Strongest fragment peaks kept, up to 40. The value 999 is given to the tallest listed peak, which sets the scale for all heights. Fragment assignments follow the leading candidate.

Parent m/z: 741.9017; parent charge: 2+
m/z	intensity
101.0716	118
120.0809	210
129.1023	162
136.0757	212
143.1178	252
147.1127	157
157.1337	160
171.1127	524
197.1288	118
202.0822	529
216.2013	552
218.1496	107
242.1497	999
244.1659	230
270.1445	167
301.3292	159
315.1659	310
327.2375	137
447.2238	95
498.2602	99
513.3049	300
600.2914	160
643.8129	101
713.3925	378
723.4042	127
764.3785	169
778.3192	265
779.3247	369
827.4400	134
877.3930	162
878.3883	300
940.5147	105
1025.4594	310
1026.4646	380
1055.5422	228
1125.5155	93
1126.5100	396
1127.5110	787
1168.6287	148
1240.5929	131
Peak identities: y1 +K (147.1127); y6 (713.3925); y7 +N (827.4400); y8 +L (940.5147); y9 +D (1055.5422); y10 +L (1168.6287); b2 +SN (202.0822); b3 +L (315.1659); y1-H2O (129.1023); Q immonium (101.0716)
ID: SNLLDLNPQNINK [99%]
Mods: none | Calculated mass: 1481.7838 Da | Intensity explained: 22% | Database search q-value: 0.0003 | Source protein: AP-2 complex subunit beta (Ap2b1, Q9DBG3) | Observed mass: 1481.789 Da | Order not fixed by the main ion series: S1-N2, P8-N12

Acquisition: Species sampled: Mus musculus. Recorded for this sample: strain: C57BL/10J; extract: SDS lysate, MED FASP LysC and trypsin digest. Digest: trypsin. Spectra were acquired by HCD fragmentation; the instrument was Q Exactive HF.